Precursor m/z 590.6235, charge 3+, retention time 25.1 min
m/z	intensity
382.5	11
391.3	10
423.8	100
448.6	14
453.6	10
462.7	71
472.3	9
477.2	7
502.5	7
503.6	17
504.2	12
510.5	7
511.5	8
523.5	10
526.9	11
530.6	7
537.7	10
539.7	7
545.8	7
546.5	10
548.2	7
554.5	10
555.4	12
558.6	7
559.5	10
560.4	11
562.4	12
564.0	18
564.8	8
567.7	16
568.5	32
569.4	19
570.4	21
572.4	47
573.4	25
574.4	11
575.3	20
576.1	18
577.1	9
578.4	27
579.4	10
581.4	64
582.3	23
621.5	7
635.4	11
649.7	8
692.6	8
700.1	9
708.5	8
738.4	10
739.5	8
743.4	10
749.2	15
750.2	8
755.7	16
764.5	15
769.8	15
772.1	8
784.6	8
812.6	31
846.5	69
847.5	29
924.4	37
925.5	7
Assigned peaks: [(621.5, "y5"), (846.5, "y8 +PGA"), (423.8, "y8^2+"), (568.5, "y10^2+ +EC(+57.02)"), (472.3, "b4"), (635.4, "b5 +Y"), (924.4, "b7 +EC(+57.02)"), (462.7, "b7^2+"), (511.5, "b8^2+ +P"), (539.7, "b9^2+ +G"), (575.3, "b10^2+ +A"), (812.6, "b14^2+"), (502.5, "b8-18^2+"), (847.5, "y8 isotope"), (925.5, "b7 isotope")]
Best match: SREVYEC(+57.02)PGAM(+15.99)TLIK
Confidence in the match: near certain, 99%
Mods: carbamidomethylation on C7 and oxidation on M11
Chemical formula: C75H124N20O25S2
Stretches of unproven order: S1-V4, E6-C7, M11-I14

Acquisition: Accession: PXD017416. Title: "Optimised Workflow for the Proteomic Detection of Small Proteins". Organism: Bacillus subtilis subsp. subtilis str. 168. Experimental condition: strain: 168 trp+; material: cells (intracellular proteins); extract: Lys-C digest; method: LTQ Orbitrap Elite, CID. The peptide ions were fragmented by CID. MS2 resolution: low (0.5 m/z tolerance).